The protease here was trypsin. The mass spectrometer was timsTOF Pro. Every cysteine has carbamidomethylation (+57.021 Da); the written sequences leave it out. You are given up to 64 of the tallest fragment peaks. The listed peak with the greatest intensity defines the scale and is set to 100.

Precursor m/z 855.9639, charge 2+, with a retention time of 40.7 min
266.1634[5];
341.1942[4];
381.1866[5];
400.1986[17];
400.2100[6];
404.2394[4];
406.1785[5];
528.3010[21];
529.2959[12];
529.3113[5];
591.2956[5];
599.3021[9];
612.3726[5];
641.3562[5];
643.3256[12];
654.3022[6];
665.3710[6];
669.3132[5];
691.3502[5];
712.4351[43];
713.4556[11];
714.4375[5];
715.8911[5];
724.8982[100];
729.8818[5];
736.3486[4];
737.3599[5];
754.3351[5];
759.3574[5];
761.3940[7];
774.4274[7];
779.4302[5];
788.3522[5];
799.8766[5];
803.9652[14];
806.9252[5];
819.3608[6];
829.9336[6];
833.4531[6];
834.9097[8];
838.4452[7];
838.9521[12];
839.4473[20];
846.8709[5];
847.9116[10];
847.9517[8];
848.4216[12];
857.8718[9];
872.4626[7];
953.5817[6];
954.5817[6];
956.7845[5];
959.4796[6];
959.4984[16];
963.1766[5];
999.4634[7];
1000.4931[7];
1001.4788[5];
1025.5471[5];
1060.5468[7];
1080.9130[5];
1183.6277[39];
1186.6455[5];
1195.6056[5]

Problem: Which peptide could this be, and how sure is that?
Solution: YVHKN[+0.9840]DQLPVLLDR
Confidence: 0.98
Alternative assignments: -

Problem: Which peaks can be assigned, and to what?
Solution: 712.4351: y6, 953.5817: y8, 1183.6277: y10, 724.8982: y12^2+, 774.4274: y13^2+, 400.1986: b3, 528.3010: b4, 643.3256: b5, 1195.6056: b10, 715.8911: y12-H2O^2+, 266.1634: HK internal, 381.1866: HKN[+0.9840] internal, 954.5817: y8 isotope

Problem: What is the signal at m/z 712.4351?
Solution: At m/z 712.4351: y6, corresponding to the last 6 residues (PVLLDR), charge 1+.

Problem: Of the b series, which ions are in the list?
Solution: b3, b4, b5 and b10.